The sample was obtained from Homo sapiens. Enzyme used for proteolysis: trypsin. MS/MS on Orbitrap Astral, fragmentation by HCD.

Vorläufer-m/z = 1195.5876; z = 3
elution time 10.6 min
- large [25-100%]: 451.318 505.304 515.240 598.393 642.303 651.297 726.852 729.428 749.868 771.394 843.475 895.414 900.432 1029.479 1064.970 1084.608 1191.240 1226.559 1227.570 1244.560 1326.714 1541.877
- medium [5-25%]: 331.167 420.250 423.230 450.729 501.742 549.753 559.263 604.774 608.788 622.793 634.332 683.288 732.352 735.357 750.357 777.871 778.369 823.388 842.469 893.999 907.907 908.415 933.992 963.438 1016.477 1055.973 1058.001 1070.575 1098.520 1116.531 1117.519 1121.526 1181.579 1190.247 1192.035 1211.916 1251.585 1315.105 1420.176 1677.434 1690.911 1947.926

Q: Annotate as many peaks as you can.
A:
- 598.39: y2
- 651.30: b9++
- 451.32: y1
- 1244.56: b8
- 729.43: y3
- 515.24: b6++
- 771.39: b4
- 843.48: y4
- 642.30: b9-H2O++
- 1029.48: b6
- 1064.97: b17-NH3++
- 1227.57: b8-H2O 13C
- 1326.71: y8
- 1084.61: y6
- 1226.56: b8-H2O
- 900.43: b5
- 505.30: b2
- 622.79: b8++
- 549.75: b7-H2O++
- 778.37: b12++ 13C
- 777.87: b12++
- 450.73: b5++
- 908.42: b14++ 13C
- 634.33: b3
- 1420.18: b23-NH3++
- 1121.53: b18-NH3++
- 907.91: b14++
- 1315.11: b21++
- 1116.53: b7
- 1098.52: b7-H2O

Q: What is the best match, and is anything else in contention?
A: [+304.2071]-AEEHEESQGPVGMETETINQQLNMFK[+304.2071]
ID confidence: 99%

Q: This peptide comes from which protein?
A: Dystonin (DST, Q03001), residues 5300 to 5325.